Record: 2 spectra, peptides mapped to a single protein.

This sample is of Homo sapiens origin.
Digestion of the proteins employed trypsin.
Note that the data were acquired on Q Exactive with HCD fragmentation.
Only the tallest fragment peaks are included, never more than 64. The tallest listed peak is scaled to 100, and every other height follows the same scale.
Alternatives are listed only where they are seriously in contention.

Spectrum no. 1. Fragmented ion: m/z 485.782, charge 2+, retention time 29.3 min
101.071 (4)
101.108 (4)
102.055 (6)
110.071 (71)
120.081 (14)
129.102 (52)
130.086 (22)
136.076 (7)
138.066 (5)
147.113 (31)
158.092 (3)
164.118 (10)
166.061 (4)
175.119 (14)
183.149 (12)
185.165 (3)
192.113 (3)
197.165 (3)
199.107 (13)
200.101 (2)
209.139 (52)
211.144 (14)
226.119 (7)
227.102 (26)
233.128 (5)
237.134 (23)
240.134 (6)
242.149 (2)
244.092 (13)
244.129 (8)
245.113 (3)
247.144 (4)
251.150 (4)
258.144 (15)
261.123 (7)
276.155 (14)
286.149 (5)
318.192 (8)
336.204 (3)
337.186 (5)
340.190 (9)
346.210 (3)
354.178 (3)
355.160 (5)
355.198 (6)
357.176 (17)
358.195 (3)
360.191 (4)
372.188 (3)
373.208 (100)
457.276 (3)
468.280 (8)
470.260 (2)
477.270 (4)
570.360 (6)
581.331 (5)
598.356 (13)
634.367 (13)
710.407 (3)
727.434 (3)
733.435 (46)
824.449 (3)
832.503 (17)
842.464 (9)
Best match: KDQLLPEK
Confidence: 0.99
Other candidates: nothing close
Ion assignments:
m/z 101.071: Imm-Q
m/z 101.108: a1+
m/z 102.055: Imm-E
m/z 129.102: y1-H2O+
m/z 130.086: y1-NH3+
m/z 147.113: y1+
m/z 226.119: b2-H2O+
m/z 227.102: b2-NH3+
m/z 244.129: b2+
m/z 258.144: y2-H2O+
m/z 276.155: y2+
m/z 354.178: b3-H2O+
m/z 355.160: b3-NH3+
m/z 355.198: y3-H2O+
m/z 357.176: int(DQL)
m/z 372.188: b3+
m/z 373.208: y3+
m/z 468.280: y4-H2O+
m/z 470.260: int(DQLL)
m/z 477.270: precursor-NH3++
m/z 570.360: a5+
m/z 581.331: b5-NH3+
m/z 598.356: b5+
m/z 710.407: y6-NH3+
m/z 727.434: y6+
m/z 824.449: b7+
m/z 842.464: y7+

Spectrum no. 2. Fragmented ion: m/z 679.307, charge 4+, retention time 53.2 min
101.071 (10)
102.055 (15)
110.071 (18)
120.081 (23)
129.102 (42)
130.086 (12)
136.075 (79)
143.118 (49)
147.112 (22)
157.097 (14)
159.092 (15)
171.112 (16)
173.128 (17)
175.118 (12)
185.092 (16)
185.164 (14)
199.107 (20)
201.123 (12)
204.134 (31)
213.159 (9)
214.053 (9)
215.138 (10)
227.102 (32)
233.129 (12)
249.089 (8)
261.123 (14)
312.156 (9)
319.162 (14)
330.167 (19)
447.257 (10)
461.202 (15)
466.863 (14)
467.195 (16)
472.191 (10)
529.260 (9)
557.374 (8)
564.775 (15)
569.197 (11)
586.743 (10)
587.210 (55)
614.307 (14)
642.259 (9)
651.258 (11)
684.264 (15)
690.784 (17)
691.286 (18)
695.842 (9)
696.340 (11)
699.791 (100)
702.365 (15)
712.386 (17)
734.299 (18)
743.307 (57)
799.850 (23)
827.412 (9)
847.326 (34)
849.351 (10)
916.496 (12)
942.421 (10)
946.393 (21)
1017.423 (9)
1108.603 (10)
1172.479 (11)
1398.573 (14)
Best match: GLPEMNDPYVLSPEDDDDHQKDGK
Confidence: 0.99
Other candidates: nothing close
Ion assignments:
m/z 101.071: Imm-Q
m/z 102.055: Imm-E
m/z 110.071: Imm-H
m/z 129.102: y1-H2O+
m/z 130.086: y1-NH3+
m/z 136.075: Imm-Y
m/z 143.118: a2+
m/z 147.112: y1+
m/z 157.097: int(SP-CO)
m/z 171.112: b2+
m/z 173.128: int(LS-CO)
m/z 185.092: int(SP)
m/z 185.164: int(VL-CO)
m/z 199.107: int(PE-CO)
m/z 201.123: int(LS)
m/z 204.134: y2+
m/z 213.159: int(VL)
m/z 227.102: int(PE)
m/z 233.129: int(PY-CO)
m/z 261.123: int(PY)
m/z 319.162: y3+
m/z 447.257: y4+
m/z 466.863: y12+++
m/z 467.195: y12+++ iso1
m/z 586.743: y10++
m/z 587.210: int(PEMND)
m/z 642.259: y11-H2O++
m/z 651.258: y11++
m/z 684.264: int(PEMNDP)
m/z 690.784: y12-H2O++
m/z 691.286: y12-H2O++ iso1
m/z 699.791: y12++
m/z 734.299: y13-H2O++
m/z 743.307: y13++
m/z 799.850: y14++
m/z 942.421: y8+
m/z 1172.479: y10+
m/z 1398.573: y12+

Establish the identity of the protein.
Zinc finger protein 384 (ZNF384, Q8TF68).

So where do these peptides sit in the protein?
KDQLLPEK (33-40), GLPEMNDPYVLSPEDDDDHQKDGK (203-226).

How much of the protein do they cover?
6% of the protein: 32 of 577 residues.